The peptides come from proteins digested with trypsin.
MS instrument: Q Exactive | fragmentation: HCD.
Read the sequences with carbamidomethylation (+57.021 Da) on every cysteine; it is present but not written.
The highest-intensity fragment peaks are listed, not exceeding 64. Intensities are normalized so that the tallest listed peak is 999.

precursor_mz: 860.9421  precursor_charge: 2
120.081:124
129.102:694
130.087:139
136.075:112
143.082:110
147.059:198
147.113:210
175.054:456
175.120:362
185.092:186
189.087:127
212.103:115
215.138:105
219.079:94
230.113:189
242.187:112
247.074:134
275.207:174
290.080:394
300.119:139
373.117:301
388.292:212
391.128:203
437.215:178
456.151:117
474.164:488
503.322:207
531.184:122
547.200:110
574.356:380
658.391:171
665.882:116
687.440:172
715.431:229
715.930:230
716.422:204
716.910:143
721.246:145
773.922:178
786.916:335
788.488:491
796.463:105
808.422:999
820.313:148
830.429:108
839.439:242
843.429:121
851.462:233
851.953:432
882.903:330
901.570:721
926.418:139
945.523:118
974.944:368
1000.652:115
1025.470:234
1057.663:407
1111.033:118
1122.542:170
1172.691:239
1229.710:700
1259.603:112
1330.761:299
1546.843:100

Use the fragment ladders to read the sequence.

The precursor, m/z 860.9421 with charge state 2+, has neutral mass 1719.870 Da.

y-ion ladder, read starting at the C-terminus, from H2O plus a proton (19.018):
y1 147.113: +128.095 = K
y2 275.207: +128.094 = K
y3 388.292: +113.085 = L/I
y4 503.322: +115.030 = D
y5 574.356: +71.034 = A
y6 687.440: +113.084 = L/I
y7 788.488: +101.048 = T
y8 901.570: +113.082 = L/I
y(n) 1057.663: +156.093 = a gap that fits R, or G + V (order open)
y(n) 1172.691: +115.028 = D
y(n) 1229.710: +57.019 = G
y(n) 1330.761: +101.051 = T
y(n) 1546.843: +216.082 = a gap that fits D + T, or E + S (order open)
Intact peptide (MH+) less the final y ion: 174.03 = an unread stretch

b ions read from the N-terminal end; the starting point is a proton (1.007):
b(n) 175.054: +174.047 = possibly S + S
b(n) 290.080: +115.026 = D
b(n) 391.128: +101.048 = T
b(n) 721.246: +330.118 = an unread stretch
b(n) 820.313: +99.067 = V

From b 721.246, y 1057.663 and the neutral mass: 57.02 = G

Result: (174.047 Da)DTTGDGVLTLADLKK, incomplete where a mass is shown. L stands for leucine or isoleucine, which have the same mass.

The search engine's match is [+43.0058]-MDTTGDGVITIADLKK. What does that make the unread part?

- [+43.0058]-M: calculated 174.046, observed 174.047
Peptide mass: 1719.871 Da (calculated).

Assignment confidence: 90%
Matched peaks: 129.102 [y1-H2O]; 130.087 [y1-NH3]; 147.059 [a1]; 147.113 [y1]; 175.054 [b1]; 215.138 [int IT]; 242.187 [int LK]; 275.207 [y2]; 290.080 [b2]; 373.117 [b3-H2O]; 388.292 [y3]; 391.128 [b3]; 474.164 [b4-H2O]; 503.322 [y4]; 531.184 [b5-H2O]; 574.356 [y5]; 665.882 [y13²⁺]; 687.440 [y6]; 721.246 [b7]; 773.922 [y15²⁺]; 788.488 [y7]; 820.313 [b8]; 901.570 [y8]; 1057.663 [y10]; 1172.691 [y11]; 1229.710 [y12]; 1330.761 [y13]; 1546.843 [y15]